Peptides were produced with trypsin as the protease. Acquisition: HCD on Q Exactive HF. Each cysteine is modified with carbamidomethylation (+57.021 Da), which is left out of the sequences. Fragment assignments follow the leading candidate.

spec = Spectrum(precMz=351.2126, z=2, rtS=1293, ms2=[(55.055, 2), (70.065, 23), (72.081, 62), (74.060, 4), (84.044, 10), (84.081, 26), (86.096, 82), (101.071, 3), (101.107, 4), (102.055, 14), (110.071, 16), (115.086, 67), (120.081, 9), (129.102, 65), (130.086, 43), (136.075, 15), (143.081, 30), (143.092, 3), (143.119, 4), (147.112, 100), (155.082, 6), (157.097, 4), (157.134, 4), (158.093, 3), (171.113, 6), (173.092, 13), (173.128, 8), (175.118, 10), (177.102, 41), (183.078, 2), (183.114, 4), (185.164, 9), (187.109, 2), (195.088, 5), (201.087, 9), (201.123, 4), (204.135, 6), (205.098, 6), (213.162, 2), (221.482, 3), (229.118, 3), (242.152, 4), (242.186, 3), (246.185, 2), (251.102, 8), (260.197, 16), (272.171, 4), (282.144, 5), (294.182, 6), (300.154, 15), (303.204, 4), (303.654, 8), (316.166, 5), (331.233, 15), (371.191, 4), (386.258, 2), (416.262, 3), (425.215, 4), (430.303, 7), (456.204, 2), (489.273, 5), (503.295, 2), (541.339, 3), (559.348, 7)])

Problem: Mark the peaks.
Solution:
147.112 → y1+ +K
260.197 → y2+ +L
331.233 → y3+ +A
430.303 → y4+ +V
559.348 → y5+ +E
143.081 → b2+ +AA
371.191 → b4+ +EV
129.102 → y1-H2O+
130.086 → y1-NH3+
242.186 → y2-H2O+
541.339 → y5-H2O+
115.086 → a2+
143.119 → VA-CO internal
171.113 → VA internal
173.092 → AE-CO internal
183.078 → AE-H2O internal
201.087 → AE internal
201.123 → EV-CO internal
229.118 → EV internal
282.144 → AEV-H2O internal
300.154 → AEV internal
72.081 → imm V
84.044 → imm E-H2O
84.081 → imm K-NH3
86.096 → imm L/I
101.107 → imm K
102.055 → imm E

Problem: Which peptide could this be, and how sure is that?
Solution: AAEVALK
Est. probability: 95%
Competing matches: none

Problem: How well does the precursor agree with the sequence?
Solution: The m/z calculates to 351.2132, so the error is -1.8 ppm.

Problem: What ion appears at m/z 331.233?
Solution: m/z: 331.233 | Ion: y3+ | Description: the last 3 residues (ALK), charge 1+

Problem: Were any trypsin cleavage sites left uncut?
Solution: None present.